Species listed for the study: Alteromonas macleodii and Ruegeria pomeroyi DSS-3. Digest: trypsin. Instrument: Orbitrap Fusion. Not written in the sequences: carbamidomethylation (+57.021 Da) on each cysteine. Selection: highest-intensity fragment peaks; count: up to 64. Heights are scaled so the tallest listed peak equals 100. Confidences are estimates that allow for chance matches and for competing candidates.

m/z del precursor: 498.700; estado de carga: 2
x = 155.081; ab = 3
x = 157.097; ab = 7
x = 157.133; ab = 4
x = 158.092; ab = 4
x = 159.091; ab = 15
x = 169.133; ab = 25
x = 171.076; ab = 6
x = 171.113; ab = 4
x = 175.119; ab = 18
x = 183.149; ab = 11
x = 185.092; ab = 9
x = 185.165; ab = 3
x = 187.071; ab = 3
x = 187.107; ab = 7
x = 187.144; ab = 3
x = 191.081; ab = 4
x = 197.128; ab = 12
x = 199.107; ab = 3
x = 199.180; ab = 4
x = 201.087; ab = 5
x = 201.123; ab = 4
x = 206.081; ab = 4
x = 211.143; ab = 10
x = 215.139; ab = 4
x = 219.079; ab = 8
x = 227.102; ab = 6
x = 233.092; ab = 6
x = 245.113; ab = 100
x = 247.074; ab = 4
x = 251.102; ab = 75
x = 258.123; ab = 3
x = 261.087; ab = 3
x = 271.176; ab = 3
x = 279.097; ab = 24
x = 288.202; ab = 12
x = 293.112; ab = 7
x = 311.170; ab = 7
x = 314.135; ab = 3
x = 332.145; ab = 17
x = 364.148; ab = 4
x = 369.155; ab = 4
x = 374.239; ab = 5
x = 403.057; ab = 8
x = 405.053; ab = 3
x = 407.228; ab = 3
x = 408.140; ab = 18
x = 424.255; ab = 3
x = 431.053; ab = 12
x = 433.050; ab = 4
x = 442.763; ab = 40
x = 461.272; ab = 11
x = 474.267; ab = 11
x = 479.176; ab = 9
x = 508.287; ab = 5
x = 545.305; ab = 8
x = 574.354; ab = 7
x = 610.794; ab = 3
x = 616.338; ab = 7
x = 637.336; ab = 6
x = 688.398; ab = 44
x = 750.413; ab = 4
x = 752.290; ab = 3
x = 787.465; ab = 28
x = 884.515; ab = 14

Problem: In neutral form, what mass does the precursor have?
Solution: 995.385 Da, obtained as 2 × (m/z − 1.00728).

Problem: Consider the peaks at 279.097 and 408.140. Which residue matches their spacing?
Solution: A gap of 129.043 fits glutamate (E), residue mass 129.043.

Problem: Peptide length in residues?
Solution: A total of 8 residues.

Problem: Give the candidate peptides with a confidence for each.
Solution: {"DYEAWSPE": "confident, 99%"}

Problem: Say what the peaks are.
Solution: 159.091 = imm(W), 227.102 = y2-H2O, 245.113 = y2, 251.102 = a2, 261.087 = b2-H2O, 279.097 = b2, 314.135 = y3-H2O, 332.145 = y3, 364.148 = int YEA, 408.140 = b3, 479.176 = b4, 752.290 = b6
Probably mixed in: LPVNLSGGLK (2+, m/z 499.31): 211.143 = b2, 374.239 = y4, 424.255 = b4, 461.272 = y5, 574.354 = y6, 688.398 = y7, 787.465 = y8, 884.515 = y9